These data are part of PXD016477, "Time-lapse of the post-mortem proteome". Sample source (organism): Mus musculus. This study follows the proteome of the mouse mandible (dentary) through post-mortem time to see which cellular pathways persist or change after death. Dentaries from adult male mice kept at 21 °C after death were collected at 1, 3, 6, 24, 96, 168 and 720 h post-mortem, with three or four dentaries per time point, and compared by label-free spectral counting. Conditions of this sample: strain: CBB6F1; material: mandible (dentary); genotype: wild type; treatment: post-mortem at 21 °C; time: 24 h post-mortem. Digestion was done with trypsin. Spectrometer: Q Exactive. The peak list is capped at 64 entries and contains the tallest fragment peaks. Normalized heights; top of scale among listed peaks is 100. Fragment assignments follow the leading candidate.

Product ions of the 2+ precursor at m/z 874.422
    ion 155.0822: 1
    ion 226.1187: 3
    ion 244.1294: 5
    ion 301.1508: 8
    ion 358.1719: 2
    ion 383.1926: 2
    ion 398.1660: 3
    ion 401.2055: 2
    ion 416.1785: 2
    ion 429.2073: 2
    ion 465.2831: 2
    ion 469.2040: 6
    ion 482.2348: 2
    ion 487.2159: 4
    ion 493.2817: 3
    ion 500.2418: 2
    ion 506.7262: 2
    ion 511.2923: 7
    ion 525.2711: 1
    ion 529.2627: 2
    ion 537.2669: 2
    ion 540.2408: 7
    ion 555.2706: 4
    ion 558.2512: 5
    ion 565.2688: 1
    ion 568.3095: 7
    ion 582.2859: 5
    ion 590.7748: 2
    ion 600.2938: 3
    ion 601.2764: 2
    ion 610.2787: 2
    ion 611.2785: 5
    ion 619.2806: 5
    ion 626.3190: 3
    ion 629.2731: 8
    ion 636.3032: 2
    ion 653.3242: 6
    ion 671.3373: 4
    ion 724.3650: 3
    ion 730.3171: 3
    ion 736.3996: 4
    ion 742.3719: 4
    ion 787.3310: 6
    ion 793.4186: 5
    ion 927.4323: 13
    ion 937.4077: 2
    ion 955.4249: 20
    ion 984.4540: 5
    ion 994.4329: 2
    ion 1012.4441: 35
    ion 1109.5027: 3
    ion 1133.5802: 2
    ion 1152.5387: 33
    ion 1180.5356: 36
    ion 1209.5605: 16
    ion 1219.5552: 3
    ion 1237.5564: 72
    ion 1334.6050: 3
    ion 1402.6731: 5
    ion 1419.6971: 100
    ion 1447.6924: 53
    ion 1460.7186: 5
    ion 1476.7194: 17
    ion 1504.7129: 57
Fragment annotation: 155.0822 is internal GP, 226.1187 is y3-H2O, 244.1294 is y3, 301.1508 is y4, 506.7262 is b11++, 511.2923 is y6, 568.3095 is y7, 590.7748 is b13++, 610.2787 is b14-H2O++, 619.2806 is b14++, 730.3171 is b7, 736.3996 is y9, 787.3310 is b8, 793.4186 is y10, 927.4323 is a10, 937.4077 is b10-H2O, 955.4249 is b10, 984.4540 is a11, 994.4329 is b11-H2O, 1012.4441 is b11, 1109.5027 is b12, 1152.5387 is a13, 1180.5356 is b13, 1209.5605 is a14, 1219.5552 is b14-H2O, 1237.5564 is b14, 1334.6050 is b15, 1419.6971 is a16, 1447.6924 is b16, 1476.7194 is a17, 1504.7129 is b17
Match: NGDRGETGPAGPAGPIGPAG (prob. 0.99)
Modifications: none
Chemical formula: C72H114N24O27
Intensity explained: 83%
Backbone bonds with an ion: 10 of 19
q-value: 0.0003
Protein: Collagen alpha-1(I) chain (Col1a1, P11087)